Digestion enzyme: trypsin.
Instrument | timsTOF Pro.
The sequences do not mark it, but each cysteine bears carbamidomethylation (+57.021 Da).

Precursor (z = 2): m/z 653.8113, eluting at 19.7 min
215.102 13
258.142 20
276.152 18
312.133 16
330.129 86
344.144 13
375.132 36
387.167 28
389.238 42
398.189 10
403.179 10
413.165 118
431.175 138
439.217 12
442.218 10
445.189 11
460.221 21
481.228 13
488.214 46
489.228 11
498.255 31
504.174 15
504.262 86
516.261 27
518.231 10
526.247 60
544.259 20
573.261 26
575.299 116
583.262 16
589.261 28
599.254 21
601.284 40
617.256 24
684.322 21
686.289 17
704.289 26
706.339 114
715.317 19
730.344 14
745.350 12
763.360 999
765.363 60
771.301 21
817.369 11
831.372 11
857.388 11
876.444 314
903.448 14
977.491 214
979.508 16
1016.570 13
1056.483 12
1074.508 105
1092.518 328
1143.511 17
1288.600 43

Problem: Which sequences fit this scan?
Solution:
1. DVDTLGMADIEK [99%]

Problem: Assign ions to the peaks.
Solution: 215.102 (b2), 258.142 (y2-H2O), 276.152 (y2), 330.129 (b3), 375.132 (internal-GMAD), 389.238 (y3), 403.179 (a4), 413.165 (b4-H2O), 431.175 (b4), 504.262 (y4), 516.261 (a5), 526.247 (b5-H2O), 544.259 (b5), 575.299 (y5), 583.262 (b6-H2O), 601.284 (b6), 706.339 (y6), 745.350 (y7-H2O), 763.360 (y7), 876.444 (y8), 977.491 (y9), 1074.508 (y10-H2O), 1092.518 (y10)

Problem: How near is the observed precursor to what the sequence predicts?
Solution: The expected m/z is 653.8134, making the error -3.2 ppm.

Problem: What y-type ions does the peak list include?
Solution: y2, y3, y4, y5, y6, y7, y8, y9 and y10.

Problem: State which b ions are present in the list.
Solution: b2, b3, b4, b5 and b6.